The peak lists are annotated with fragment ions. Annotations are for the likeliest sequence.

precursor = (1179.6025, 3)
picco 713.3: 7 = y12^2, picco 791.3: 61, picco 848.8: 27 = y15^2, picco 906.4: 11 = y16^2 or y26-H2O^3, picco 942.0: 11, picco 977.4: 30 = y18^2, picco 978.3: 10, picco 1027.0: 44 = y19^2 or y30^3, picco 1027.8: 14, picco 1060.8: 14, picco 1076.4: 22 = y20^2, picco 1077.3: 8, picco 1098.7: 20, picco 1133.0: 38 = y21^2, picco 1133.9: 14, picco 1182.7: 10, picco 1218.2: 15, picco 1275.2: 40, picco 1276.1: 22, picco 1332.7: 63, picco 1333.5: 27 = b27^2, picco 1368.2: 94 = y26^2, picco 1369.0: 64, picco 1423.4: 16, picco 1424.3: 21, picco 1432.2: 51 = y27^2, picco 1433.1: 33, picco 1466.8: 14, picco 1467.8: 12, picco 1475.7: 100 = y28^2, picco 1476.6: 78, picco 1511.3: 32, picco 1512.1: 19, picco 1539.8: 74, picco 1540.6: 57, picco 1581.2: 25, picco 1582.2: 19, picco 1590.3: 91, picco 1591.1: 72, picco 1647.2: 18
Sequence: NMITGASQADNAVLVVAADDGVAPQTREHVFLAR
P(correct): 0.90
Modified residues: none | Calculated monoisotopic mass: 3535.7842 Da | Matched intensity: 32% | Protein: Elongation factor 1-alpha (tuf, A0A6C0USX6) | Residues: 100-133 | Observed mass: 3535.786 Da | Stretches of unproven order: N1-A6, A9-V13, A17-D19, D20-V22, A23-R27, E28-R34

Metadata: organism=Haloferax volcanii. Nickel-chelating Sepharose affinity eluates dialyzed, trypsin digested, C18 desalted; nanoLC on 50 cm C18 column, Orbitrap Velos Pro, data-dependent CID or HCD MS/MS; Proteome Discoverer SEQUEST search. Conditions of this sample: material: cytoplasmic extract, nickel affinity eluate; extract: His6-tag co-affinity isolation, tryptic digest. Peptides were produced with trypsin as the protease. Acquired on LTQ Orbitrap Velos with CID. Fragment m/z values are accurate only to about 0.5.